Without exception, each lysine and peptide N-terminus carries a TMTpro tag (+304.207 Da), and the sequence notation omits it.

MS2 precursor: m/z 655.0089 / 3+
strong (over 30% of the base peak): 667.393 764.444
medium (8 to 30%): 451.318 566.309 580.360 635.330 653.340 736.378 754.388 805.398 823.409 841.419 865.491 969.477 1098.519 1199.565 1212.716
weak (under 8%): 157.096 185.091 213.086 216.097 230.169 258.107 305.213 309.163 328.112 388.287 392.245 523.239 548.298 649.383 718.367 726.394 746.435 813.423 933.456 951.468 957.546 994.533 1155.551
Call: SSSSTSQETPSEK
Estimated confidence: near certain
Formula: C68[13C]14H137N17[15N]4O33
Theoretical neutral mass: 1962.0039 Da
Mass error: +0.5 ppm
Explained intensity: 87%
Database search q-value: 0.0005
Protein: Protein FAM210A (Fam210a, Q8BGY7)
Species: Mus musculus
Peptide ends: one end was not made by the enzyme
Residues the ladder does not order: none
Ion assignments: [(451.318, "y1 +K"), (580.360, "y2 +E"), (667.393, "y3 +S"), (764.444, "y4 +P"), (865.491, "y5 +T"), (994.533, "y6 +E"), (392.245, "b1 +S"), (566.309, "b3 +SS"), (653.340, "b4 +S"), (754.388, "b5 +T"), (841.419, "b6 +S"), (969.477, "b7 +Q"), (1098.519, "b8 +E"), (1199.565, "b9 +T"), (649.383, "y3-H2O"), (746.435, "y4-H2O"), (548.298, "b3-H2O"), (635.330, "b4-H2O"), (736.378, "b5-H2O"), (823.409, "b6-H2O"), (951.468, "b7-H2O"), (726.394, "a5"), (813.423, "a6"), (157.096, "PS-CO internal"), (185.091, "PS internal"), (216.097, "SQ internal"), (258.107, "QE internal"), (305.213, "whole tag")]

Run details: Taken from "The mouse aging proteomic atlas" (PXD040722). Source species: Mus musculus. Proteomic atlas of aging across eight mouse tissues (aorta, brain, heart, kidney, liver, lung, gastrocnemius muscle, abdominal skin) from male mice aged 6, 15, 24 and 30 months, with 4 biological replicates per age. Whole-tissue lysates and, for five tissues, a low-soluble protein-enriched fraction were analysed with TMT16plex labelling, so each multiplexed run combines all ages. Sample conditions: strain: C57BL/6J; genotype: wild type; mixed in run: ages 6, 15, 24 and 30 months. Protease: trypsin. Acquisition instrument: Orbitrap Fusion Lumos.